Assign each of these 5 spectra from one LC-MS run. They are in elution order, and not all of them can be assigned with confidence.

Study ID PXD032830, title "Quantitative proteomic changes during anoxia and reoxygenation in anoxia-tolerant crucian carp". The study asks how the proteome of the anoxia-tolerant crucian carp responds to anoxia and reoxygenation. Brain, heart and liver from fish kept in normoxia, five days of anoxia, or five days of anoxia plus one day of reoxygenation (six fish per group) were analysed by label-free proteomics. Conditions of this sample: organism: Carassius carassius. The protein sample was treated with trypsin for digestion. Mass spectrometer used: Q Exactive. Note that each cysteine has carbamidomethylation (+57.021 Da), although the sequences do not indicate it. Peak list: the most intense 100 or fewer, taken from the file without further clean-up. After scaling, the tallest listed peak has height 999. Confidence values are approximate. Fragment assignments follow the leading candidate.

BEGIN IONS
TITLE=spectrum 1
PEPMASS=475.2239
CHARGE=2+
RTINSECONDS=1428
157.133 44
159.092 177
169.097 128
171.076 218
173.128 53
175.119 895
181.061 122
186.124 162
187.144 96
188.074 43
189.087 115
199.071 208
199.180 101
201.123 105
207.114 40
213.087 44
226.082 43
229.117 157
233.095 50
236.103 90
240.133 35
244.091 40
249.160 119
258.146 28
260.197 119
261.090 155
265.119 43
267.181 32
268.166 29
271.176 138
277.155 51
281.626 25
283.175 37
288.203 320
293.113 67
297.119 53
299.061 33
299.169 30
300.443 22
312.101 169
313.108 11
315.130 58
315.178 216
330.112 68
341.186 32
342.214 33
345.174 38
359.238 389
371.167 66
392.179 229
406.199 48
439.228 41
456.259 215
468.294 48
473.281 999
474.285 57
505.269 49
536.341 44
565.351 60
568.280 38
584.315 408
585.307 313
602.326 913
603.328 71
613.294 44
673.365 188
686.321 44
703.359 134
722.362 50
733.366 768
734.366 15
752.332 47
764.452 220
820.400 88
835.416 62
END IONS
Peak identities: 175.119 (y1), 189.087 (a2), 199.071 (b2-H2O), 226.082 (internal EN-H2O), 233.095 (internal ME-CO), 244.091 (internal EN), 261.090 (internal ME), 271.176 (y2-NH3), 288.203 (y2), 297.119 (internal ENA-H2O), 299.169 (internal NAL), 315.130 (internal ENA), 330.112 (b3-H2O), 342.214 (y3-NH3), 359.238 (y3), 456.259 (y4-NH3), 473.281 (y4), 474.285 (y4+i), 584.315 (y5-H2O), 602.326 (y5), 603.328 (y5+i), 733.366 (y6), 734.366 (y6+i), 820.400 (y7)
Best match: ESMENALR (99%)
Elemental formula: C37H64N12O15S; Measured neutral mass: 948.433 Da; Residues the ladder does not order: none

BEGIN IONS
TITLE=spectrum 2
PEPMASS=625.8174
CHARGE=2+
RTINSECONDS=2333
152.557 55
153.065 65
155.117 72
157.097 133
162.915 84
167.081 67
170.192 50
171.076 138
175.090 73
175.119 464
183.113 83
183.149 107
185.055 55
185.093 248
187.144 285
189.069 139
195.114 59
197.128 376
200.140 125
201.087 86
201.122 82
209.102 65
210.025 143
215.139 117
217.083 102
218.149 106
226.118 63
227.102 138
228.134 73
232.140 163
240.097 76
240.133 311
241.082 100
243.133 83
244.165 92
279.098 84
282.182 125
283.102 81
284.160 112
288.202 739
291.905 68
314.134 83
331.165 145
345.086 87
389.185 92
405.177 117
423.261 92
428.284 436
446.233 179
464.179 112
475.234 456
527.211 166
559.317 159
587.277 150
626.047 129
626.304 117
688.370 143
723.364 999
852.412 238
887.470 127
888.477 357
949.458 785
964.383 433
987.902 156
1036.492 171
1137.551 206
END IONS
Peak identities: 187.144 (a2), 197.128 (b2-H2O), 215.139 (b2), 284.160 (b3-H2O), 314.134 (internal SPE), 423.261 (y3), 464.179 (internal GQDY), 475.234 (y8²⁺), 527.211 (internal PEGQD), 723.364 (y6), 852.412 (y7), 949.458 (y8), 1036.492 (y9), 1137.551 (y10)
Best match: ITSPEGQDYLK (95%)
Elemental formula: C55H87N13O20; Measured neutral mass: 1249.620 Da; Residues the ladder does not order: G6-D8, Y9-K11

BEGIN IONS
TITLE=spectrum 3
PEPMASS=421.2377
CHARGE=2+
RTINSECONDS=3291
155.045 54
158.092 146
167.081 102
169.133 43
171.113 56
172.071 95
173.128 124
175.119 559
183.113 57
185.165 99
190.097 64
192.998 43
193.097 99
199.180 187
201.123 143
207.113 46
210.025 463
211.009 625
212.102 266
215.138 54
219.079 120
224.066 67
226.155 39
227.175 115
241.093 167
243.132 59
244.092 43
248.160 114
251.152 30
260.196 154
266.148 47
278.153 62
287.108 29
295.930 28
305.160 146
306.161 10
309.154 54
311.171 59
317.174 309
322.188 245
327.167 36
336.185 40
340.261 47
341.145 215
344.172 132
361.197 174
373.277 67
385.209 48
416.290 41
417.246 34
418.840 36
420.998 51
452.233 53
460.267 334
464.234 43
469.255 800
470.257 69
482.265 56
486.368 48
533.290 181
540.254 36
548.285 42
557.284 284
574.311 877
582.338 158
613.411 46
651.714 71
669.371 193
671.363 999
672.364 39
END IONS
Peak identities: 158.092 (y1-NH3), 171.113 (b2), 175.119 (y1), 311.171 (internal PNV), 336.185 (y5²⁺), 344.172 (y2-NH3), 361.197 (y2), 460.267 (y3), 557.284 (y4-NH3), 574.311 (y4), 671.363 (y5), 672.364 (y5+i)
Best match: GIPNVWR (75%); alternatively other (25%)
Measured neutral mass: 840.461 Da

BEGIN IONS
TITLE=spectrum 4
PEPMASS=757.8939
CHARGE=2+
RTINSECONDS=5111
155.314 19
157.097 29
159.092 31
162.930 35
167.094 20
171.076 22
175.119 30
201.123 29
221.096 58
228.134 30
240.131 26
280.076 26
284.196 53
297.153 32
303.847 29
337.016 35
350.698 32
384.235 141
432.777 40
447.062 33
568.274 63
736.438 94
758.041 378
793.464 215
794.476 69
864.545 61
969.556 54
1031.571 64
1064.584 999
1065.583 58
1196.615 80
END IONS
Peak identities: none made
Best match: unassigned
Measured neutral mass: 1513.773 Da

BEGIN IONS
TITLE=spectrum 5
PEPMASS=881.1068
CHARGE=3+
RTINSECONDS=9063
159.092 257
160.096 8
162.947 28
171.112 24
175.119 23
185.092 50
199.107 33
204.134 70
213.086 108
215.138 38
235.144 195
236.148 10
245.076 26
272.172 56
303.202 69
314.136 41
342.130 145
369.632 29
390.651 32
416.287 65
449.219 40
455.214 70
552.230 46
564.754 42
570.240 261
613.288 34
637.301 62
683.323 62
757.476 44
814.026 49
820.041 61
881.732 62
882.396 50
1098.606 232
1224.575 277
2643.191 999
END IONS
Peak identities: 159.092 (imm(W)), 160.096 (imm(W)+i), 204.134 (y2), 235.144 (a2), 236.148 (a2+i), 303.202 (y3), 314.136 (internal TPD), 342.130 (internal PDE), 416.287 (y4), 449.219 (b3), 455.214 (internal PDEI), 570.240 (internal PDEID), 683.323 (internal PDEIDI), 757.476 (y7), 1098.606 (y10)
Best match: YVWASSEGGTFSGITPDEIDIIVGK (90%)
Elemental formula: C120H181N27O40; Measured neutral mass: 2640.299 Da; Residues the ladder does not order: Y1-W3, A4-T15, P16-E18, I19-I21, G24-K25